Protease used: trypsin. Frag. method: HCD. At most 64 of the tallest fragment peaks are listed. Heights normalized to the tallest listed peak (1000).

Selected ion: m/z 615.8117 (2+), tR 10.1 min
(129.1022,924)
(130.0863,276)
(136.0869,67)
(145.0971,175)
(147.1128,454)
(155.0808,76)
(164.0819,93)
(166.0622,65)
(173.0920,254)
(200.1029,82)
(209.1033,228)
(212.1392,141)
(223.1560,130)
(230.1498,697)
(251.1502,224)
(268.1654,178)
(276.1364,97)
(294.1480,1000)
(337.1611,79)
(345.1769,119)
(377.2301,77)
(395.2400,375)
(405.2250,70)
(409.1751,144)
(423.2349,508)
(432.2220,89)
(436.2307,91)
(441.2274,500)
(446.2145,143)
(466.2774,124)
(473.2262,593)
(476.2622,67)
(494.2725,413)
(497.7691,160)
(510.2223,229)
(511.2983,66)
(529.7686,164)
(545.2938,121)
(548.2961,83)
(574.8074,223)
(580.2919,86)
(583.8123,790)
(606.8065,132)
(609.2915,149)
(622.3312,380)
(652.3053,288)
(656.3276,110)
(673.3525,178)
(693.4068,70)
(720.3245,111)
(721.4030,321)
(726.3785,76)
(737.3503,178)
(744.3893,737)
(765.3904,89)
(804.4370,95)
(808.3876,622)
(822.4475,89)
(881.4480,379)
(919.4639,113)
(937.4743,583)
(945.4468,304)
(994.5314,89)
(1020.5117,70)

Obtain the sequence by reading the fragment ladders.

Precursor: m/z 615.8117; charge: 2+; neutral mass: 1229.609 Da.

Start at 19.018 (water plus a proton) and follow the y series from the C-terminus:
y1 147.1128: +128.0950 = K
y2 294.1480: +147.0352 = M(+15.99)
y3 409.1751: +115.0271 = D
y4 510.2223: +101.0472 = T
y5 609.2915: +99.0692 = V
y6 737.3503: +128.0588 = Q
y7 808.3876: +71.0373 = A
y8 945.4468: +137.0592 = H
Delta (MH+ - last y): 285.17 = residues left unassigned

b ladder as read from the N-terminus, with a proton (1.007) as the base:
b2 173.0920: +172.0847 = a gap that could be A + T
b4 423.2349: +250.1429 = a gap that could be H + L/I
b5 494.2725: +71.0376 = A
b6 622.3312: +128.0587 = Q
b7 721.4030: +99.0718 = V
b8 822.4475: +101.0445 = T
b9 937.4743: +115.0268 = D
End of the b ladder to MH+ - H2O: 275.13 = a gap that could be F + Q, or K + M(+15.99)

b 173.0920 plus y 945.4468 differs from the neutral mass plus two protons by 113.08 = L/I

Putting the steps together: [172.0847]LHAQVTDM(+15.99)K. This is not a full sequence. Read L as L or I.

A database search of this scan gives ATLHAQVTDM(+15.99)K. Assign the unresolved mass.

172.0847: AT, 172.085 by calculation
Whole peptide: calculated 1229.607 Da, measured 1229.609.

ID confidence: very high
Annotation:
- 129.1022: y1-H2O
- 130.0863: y1-NH3
- 145.0971: a2
- 147.1128: y1
- 155.0808: b2-H2O
- 173.0920: b2
- 200.1029: internal-AQ
- 209.1033: internal-HA
- 223.1560: internal-LH-CO
- 230.1498: y2-CH4SO
- 251.1502: internal-LH
- 268.1654: b3-H2O
- 276.1364: y2-H2O
- 294.1480: y2
- 337.1611: internal-HAQ
- 345.1769: y3-CH4SO
- 395.2400: a4
- 405.2250: b4-H2O
- 409.1751: y3
- 423.2349: b4
- 436.2307: internal-HAQV
- 441.2274: y8-CH4SO^2
- 466.2774: a5
- 473.2262: y8^2
- 476.2622: b5-H2O
- 494.2725: b5
- 497.7691: y9-CH4SO^2
- 510.2223: y4
- 529.7686: y9^2
- 545.2938: y5-CH4SO
- 548.2961: y10-CH4SO^2
- 580.2919: y10^2
- 583.8123: precursor-CH4SO^2
- 606.8065: precursor-H2O^2
- 609.2915: y5
- 622.3312: b6
- 673.3525: y6-CH4SO
- 693.4068: a7
- 720.3245: y6-NH3
- 721.4030: b7
- 737.3503: y6
- 744.3893: y7-CH4SO
- 804.4370: b8-H2O
- 808.3876: y7
- 822.4475: b8
- 881.4480: y8-CH4SO
- 919.4639: b9-H2O
- 937.4743: b9
- 945.4468: y8
- 994.5314: y9-CH4SO
- 1020.5117: b10-CH4SO